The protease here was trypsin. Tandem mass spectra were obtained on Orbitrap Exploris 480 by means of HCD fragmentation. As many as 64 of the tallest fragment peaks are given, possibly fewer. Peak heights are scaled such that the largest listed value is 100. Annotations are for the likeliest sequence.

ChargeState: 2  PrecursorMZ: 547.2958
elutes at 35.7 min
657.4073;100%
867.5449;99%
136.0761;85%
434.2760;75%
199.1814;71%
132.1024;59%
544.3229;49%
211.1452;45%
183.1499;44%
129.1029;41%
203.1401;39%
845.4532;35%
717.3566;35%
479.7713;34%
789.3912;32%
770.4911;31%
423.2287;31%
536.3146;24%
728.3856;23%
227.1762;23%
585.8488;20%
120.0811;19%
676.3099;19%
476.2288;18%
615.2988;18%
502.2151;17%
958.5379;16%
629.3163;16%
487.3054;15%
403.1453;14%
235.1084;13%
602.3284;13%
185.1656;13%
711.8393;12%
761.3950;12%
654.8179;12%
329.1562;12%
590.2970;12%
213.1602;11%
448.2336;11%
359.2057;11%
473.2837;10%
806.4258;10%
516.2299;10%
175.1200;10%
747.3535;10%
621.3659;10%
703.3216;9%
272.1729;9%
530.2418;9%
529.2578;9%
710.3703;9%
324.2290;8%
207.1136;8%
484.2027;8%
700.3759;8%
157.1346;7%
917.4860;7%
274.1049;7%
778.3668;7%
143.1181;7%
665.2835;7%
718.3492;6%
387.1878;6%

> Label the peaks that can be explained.
132.10 [y1]; 136.08 [immonium Y]; 199.18 [a2]; 203.14 [y2]; 227.18 [b2]; 274.10 [internal SGE]; 387.19 [internal LSGE]; 403.15 [internal SGEE]; 629.32 [b6]; 710.37 [b7-H2O]; 728.39 [b7]

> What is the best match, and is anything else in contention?
ILSGEEVYAL
Confidence: very high, 99%
Likely also present: RPDGSYIKFDENAAVIIKDDKSPR [z=5] - 175.12 [y1]; 272.17 [y2]; 359.21 [y3]; 602.33 [y5]; 676.31 [b6]; 717.36 [y6]; 789.39 [b7]; 845.45 [y7]; 917.49 [b8]; 958.54 [y8]